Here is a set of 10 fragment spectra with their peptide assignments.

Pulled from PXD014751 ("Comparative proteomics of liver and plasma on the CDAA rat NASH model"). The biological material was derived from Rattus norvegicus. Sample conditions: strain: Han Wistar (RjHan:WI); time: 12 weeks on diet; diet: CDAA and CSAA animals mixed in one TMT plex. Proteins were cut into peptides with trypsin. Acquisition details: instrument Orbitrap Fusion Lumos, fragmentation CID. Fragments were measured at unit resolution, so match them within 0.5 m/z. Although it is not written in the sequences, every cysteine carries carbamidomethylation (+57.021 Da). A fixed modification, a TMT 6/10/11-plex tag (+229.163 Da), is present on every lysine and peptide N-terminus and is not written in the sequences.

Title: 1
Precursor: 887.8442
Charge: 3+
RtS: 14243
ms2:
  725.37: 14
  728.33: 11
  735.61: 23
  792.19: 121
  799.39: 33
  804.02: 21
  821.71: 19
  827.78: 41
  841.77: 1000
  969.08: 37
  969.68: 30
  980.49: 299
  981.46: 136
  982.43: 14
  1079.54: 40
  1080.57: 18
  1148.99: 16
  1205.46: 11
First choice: KGTVLLADNVIVPGTPDFLAY
ID confidence: fairly high
Monoisotopic mass: 2660.5195 Da | Error: -3.3 ppm | Protein: Catechol O-methyltransferase (Comt, P22734) | Position in protein: 205-225 | Measured neutral mass: 2660.511 Da
Peak labels: y9 at 980.49, y10 +V at 1079.54, b10²⁺ at 735.61, b11²⁺ +I at 792.19, b12²⁺ +V at 841.77, b15²⁺ +PGT at 969.08, y9+i at 981.46, y10+i at 1080.57

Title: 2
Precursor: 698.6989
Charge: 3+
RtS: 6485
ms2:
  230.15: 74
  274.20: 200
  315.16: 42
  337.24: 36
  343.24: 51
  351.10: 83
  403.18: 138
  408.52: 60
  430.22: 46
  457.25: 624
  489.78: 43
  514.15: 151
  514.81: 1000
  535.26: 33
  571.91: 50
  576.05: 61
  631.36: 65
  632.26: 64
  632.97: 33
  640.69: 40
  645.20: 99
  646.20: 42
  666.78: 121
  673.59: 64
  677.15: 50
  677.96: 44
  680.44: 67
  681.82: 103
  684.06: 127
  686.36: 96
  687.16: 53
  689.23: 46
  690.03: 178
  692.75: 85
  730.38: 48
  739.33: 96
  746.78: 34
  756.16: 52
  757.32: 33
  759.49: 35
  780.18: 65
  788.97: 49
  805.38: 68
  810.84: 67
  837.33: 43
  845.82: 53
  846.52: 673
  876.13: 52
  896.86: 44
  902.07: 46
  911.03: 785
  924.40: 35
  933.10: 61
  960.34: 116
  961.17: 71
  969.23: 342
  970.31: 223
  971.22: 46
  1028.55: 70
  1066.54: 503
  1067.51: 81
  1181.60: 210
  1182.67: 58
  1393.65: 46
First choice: NKPDN[Deamidated]GGFTSVDEVR
ID confidence: high
Monoisotopic mass: 2093.0795 Da | Error: -2.2 ppm | Measured neutral mass: 2093.075 Da
Peak labels: y2 +VR at 274.20, y7 at 805.38, y10 +GGF at 1066.54, y11 +N[Deamidated] at 1181.60, y13 +PD at 1393.65, y14²⁺ +K at 876.13, b2²⁺ +NK at 351.10, b4²⁺ +PD at 457.25, b5 +N[Deamidated] at 1028.55, b5²⁺ at 514.81, b7²⁺ +GG at 571.91, b8²⁺ +F at 645.20, b10²⁺ +TS at 739.33, b11²⁺ +V at 788.97, b12²⁺ +D at 846.52, b13²⁺ +E at 911.03, b14²⁺ +V at 960.34, y6-H2O at 686.36, b10-H2O²⁺ at 730.38, b13-H2O²⁺ at 902.07, y3 or y7²⁺ at 403.18, precursor-H2O³⁺ at 692.75, y10+i at 1067.51, y11+i at 1182.67

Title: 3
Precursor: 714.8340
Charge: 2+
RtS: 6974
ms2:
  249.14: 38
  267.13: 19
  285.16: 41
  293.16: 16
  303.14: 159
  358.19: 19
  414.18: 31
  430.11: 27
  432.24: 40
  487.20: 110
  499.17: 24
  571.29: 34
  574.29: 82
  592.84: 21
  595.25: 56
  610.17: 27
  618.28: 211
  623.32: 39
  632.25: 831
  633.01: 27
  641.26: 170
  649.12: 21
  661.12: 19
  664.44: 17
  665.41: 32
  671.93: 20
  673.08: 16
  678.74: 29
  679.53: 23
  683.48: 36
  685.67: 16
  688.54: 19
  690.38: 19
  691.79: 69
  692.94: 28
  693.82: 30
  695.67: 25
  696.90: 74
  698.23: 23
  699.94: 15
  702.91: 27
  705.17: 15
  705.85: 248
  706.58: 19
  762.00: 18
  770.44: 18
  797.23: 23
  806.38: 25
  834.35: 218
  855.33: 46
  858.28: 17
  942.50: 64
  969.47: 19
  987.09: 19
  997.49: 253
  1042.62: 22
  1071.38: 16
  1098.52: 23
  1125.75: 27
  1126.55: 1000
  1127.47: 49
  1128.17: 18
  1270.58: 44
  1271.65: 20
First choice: QESPYYEHF
ID confidence: high
Monoisotopic mass: 1427.6560 Da | Error: -1.8 ppm | Protein: Protein O-glucosyltransferase 3 (Poglut3, Q566E5) | Position in protein: 396-404 | Measured neutral mass: 1427.653 Da
Peak labels: y2 +HF at 303.14, y3 +E at 432.24, y4 +Y at 595.25, y6 +PY at 855.33, y7 +S at 942.50, b1 +Q at 358.19, b2 +E at 487.20, b3 +S at 574.29, b5 +PY at 834.35, b6 +Y at 997.49, b7 +E at 1126.55, b8²⁺ +H at 632.25, y2-H2O at 285.16, y3-H2O at 414.18, a5 at 806.38, a7 at 1098.52, precursor-H2O²⁺ at 705.85, b7+i at 1127.47

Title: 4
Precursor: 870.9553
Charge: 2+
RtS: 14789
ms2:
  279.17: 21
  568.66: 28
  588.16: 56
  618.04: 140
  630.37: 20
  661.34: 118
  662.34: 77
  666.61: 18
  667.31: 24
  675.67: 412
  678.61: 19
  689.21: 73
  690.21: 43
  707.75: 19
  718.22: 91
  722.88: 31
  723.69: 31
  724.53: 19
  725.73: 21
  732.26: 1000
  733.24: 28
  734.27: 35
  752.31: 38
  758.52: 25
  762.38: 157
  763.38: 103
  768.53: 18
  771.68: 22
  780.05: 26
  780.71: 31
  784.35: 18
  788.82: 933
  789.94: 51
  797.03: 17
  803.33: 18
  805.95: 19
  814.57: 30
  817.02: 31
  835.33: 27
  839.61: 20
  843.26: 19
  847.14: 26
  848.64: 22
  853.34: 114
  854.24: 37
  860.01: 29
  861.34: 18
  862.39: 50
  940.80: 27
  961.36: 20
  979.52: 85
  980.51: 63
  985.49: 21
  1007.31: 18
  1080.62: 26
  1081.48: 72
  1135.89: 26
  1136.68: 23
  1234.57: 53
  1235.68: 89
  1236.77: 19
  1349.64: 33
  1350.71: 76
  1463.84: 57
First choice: FGQVTPM[Oxidation]EVDILF
ID confidence: fairly high
Monoisotopic mass: 1739.9007 Da | Error: -2.7 ppm | Protein: Electrogenic aspartate/glutamate antiporter SLC25A13, mitochondrial (Slc25a13, F1LZW6) | Position in protein: 261-273 | Measured neutral mass: 1739.896 Da
Peak labels: y2 +LF at 279.17, y8 at 979.52, y9 +T at 1080.62, b4 at 661.34, b5 +T at 762.38, b9 at 1234.57, b10 +D at 1349.64, y5-H2O at 588.16, y8-H2O at 961.36, a5 at 734.27, y8+i at 980.51

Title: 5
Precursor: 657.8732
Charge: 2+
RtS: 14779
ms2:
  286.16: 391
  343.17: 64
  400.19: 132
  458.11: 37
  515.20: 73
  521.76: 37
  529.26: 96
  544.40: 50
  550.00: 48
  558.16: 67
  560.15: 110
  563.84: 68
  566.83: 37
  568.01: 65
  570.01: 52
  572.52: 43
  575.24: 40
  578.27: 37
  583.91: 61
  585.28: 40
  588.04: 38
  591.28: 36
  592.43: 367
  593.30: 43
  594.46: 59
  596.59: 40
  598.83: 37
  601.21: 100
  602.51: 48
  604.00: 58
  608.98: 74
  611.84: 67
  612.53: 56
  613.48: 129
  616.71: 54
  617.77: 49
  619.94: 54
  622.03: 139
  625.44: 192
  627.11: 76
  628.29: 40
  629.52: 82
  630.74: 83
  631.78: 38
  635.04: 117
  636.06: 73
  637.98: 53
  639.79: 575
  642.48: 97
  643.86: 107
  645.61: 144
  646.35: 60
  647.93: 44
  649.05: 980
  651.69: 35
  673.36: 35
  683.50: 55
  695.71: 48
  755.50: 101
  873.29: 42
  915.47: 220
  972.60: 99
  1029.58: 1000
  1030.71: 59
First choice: WLLLCNPGL
ID confidence: high
Monoisotopic mass: 1313.7369 Da | Error: -3.8 ppm | Measured neutral mass: 1313.732 Da
Peak labels: y3 +PGL at 286.16, y4 +N at 400.19, y5 +C at 560.15, y6 +L at 673.36, b2 +WL at 529.26, b3 +L at 642.48, b4 +L at 755.50, b5 +C at 915.47, b6 +N at 1029.58, precursor-H2O²⁺ at 649.05, b6+i at 1030.71

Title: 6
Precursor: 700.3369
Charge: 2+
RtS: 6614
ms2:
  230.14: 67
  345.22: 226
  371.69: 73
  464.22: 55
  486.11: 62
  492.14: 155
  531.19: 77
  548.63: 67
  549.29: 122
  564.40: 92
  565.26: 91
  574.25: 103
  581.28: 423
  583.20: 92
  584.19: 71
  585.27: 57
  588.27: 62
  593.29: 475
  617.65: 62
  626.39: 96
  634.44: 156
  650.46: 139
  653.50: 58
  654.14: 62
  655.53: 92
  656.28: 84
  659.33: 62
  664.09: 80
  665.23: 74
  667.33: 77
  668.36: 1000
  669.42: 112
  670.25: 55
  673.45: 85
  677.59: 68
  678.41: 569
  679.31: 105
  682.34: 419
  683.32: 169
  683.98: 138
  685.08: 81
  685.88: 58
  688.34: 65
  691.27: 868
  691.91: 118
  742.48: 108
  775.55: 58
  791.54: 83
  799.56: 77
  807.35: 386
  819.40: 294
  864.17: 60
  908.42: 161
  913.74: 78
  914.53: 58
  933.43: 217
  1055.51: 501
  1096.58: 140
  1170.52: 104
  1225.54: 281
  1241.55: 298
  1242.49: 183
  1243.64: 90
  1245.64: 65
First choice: DFTPENYER
ID confidence: high
Monoisotopic mass: 1398.6618 Da | Error: -1.9 ppm | Protein: NADH dehydrogenase [ubiquinone] flavoprotein 2, mitochondrial (Ndufv2, P19234) | Position in protein: 53-61 | Measured neutral mass: 1398.659 Da
Peak labels: y4 at 581.28, y6 +PE at 807.35, y7 +T at 908.42, y8 +F at 1055.51, b1 +D at 345.22, b2 +F at 492.14, b3 +T at 593.29, b5 +PE at 819.40, b6 +N at 933.43, b7 +Y at 1096.58, b8 +E at 1225.54, a2 at 464.22, precursor-H2O²⁺ at 691.27

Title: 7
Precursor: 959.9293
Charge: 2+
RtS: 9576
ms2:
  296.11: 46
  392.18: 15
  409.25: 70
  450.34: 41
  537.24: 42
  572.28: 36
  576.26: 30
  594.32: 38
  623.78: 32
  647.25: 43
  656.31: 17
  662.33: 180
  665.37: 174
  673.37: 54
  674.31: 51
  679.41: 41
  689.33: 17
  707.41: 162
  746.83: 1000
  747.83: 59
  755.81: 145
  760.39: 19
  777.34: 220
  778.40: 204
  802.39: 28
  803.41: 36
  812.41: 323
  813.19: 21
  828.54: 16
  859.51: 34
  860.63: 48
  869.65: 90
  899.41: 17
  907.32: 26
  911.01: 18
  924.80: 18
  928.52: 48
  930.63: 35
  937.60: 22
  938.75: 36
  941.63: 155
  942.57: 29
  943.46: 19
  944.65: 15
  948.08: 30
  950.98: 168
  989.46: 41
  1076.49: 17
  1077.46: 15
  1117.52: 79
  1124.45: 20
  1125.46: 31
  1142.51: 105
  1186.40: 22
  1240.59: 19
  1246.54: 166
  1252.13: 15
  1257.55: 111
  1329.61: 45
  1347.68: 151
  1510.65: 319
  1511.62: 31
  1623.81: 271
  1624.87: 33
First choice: EM[Oxidation]GVDPDQETYINY
ID confidence: high
Monoisotopic mass: 1917.8505 Da | Error: -3.4 ppm | Protein: Leucine-rich PPR motif-containing protein, mitochondrial (Lrpprc, Q5SGE0) | Position in protein: 466-479 | Measured neutral mass: 1917.844 Da
Peak labels: y2 +NY at 296.11, y3 +I at 409.25, y4 +Y at 572.28, y5 +T at 673.37, y6 +E at 802.39, y9 +PDQ at 1142.51, y10 +D at 1257.55, b4 at 662.33, b5 +D at 777.34, b7 +PD at 989.46, b8 +Q at 1117.52, b9 +E at 1246.54, b10 +T at 1347.68, b11 +Y at 1510.65, b12 +I at 1623.81, y3-NH3 at 392.18, y5-NH3 at 656.31, y9-H2O at 1124.45, y9-NH3 at 1125.46, b10-H2O at 1329.61, precursor-H2O²⁺ at 950.98, b11+i at 1511.62, b12+i at 1624.87

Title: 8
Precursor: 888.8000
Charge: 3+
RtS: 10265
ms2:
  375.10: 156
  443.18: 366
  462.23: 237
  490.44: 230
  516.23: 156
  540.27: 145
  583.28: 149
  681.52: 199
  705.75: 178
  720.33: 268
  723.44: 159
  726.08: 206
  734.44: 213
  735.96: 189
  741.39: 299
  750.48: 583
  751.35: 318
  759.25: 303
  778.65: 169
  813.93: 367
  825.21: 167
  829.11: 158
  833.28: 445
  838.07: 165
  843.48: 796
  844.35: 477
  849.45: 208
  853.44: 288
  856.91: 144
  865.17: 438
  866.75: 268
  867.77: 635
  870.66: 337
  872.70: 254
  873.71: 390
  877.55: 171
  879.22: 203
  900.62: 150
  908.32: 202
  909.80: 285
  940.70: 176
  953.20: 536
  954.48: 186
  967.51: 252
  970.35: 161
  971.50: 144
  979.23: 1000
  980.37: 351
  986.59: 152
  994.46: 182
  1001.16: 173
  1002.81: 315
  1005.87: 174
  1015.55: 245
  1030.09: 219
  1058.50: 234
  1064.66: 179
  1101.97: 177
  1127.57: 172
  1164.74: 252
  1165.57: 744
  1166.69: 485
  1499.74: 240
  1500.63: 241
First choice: NVPATPVAWPSQEGQNPSLSSIR
ID confidence: high
Monoisotopic mass: 2663.3870 Da | Error: -3.3 ppm | Protein: Carbamoyl-phosphate synthase [ammonia], mitochondrial (Cps1, P07756) | Position in protein: 1402-1424 | Measured neutral mass: 2663.378 Da
Peak labels: y3 +SIR at 375.10, y4 +S at 462.23, y7 +PSL at 759.25, y10 +GQN at 1058.50, y14 at 1499.74, y14²⁺ at 750.48, y15²⁺ +W at 843.48, y16²⁺ +A at 879.22, b2 +NV at 443.18, b3 +P at 540.27, b7 at 908.32, b9 +AW at 1165.57, b16²⁺ at 953.20, b19²⁺ +PSL at 1101.97, a4 or b9²⁺ at 583.28, y7-H2O or y14-H2O²⁺ at 741.39, b9+i at 1166.69, y14+i at 1500.63

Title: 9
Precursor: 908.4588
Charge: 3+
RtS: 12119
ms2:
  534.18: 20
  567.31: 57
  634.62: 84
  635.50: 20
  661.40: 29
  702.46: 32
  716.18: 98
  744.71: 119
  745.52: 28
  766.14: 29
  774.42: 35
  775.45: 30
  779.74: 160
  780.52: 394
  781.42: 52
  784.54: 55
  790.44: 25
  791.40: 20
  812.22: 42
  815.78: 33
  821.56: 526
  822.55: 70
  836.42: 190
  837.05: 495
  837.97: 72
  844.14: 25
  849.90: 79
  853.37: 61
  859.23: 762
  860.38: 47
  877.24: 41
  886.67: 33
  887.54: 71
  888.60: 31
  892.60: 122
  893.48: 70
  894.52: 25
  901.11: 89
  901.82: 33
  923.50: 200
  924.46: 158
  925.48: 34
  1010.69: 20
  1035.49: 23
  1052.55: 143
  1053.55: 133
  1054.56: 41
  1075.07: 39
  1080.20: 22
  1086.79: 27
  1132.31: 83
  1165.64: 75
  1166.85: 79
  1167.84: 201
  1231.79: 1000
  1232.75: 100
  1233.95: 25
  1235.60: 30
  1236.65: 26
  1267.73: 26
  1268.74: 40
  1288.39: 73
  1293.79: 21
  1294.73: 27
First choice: HSLPDLPYDYGALEPHINAQIM
ID confidence: fairly high
Monoisotopic mass: 2722.3628 Da | Error: -3.0 ppm | Measured neutral mass: 2722.355 Da
Peak labels: y8 at 923.50, y9 +E at 1052.55, y10 +L at 1165.64, y12 +GA at 1293.79, b3 +HSL at 567.31, b6 +PDL at 892.60, b9 +PYD at 1267.73, b9²⁺ at 634.62, b10²⁺ +Y at 716.18, b11²⁺ +G at 744.71, b12²⁺ +A at 779.74, b13²⁺ +L at 836.42, b14²⁺ +E at 901.11, b20³⁺ at 821.56, y9-NH3 at 1035.49, b21³⁺ or y15-H2O²⁺ at 859.23, b6+i at 893.48

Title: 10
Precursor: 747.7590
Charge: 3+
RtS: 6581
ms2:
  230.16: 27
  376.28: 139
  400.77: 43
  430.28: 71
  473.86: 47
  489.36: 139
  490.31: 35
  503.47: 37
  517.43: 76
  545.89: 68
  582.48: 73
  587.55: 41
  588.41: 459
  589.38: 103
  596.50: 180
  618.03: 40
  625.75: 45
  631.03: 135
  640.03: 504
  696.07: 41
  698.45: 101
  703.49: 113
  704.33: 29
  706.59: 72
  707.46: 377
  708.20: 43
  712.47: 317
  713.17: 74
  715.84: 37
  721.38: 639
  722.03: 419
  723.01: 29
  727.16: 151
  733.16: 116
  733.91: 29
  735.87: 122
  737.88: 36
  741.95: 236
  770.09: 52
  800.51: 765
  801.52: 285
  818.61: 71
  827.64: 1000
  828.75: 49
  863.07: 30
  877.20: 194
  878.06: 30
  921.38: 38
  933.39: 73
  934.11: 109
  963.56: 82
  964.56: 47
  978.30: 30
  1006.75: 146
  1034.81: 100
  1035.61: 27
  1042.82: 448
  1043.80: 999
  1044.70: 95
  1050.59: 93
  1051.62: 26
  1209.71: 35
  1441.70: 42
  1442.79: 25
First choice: GNTKSSGTSYPDVLK
ID confidence: high
Monoisotopic mass: 2240.2621 Da | Error: -3.1 ppm | Protein: Serine protease 1 (PRSS1, P00760) | Position in protein: 145-159 | Measured neutral mass: 2240.255 Da
Peak labels: y1 +K at 376.28, y2 +L at 489.36, y3 +V at 588.41, y4 +D at 703.49, y5 +P at 800.51, y5²⁺ at 400.77, y6 +Y at 963.56, y7 +S at 1050.59, y14²⁺ at 978.30, b4²⁺ at 430.28, b5²⁺ +S at 473.86, b7²⁺ +SG at 545.89, b8²⁺ +T at 596.50, b9²⁺ +S at 640.03, b10 +Y at 1441.70, b10²⁺ at 721.38, b11²⁺ +P at 770.09, b12²⁺ +D at 827.64, b13²⁺ +V at 877.20, b9-H2O²⁺ at 631.03, b10-H2O²⁺ at 712.47, b12-H2O²⁺ at 818.61, precursor-H2O³⁺ at 741.95, y2+i at 490.31, y3+i at 589.38, y4+i at 704.33, y5+i at 801.52, y6+i at 964.56, y7+i at 1051.62, b10+i at 1442.79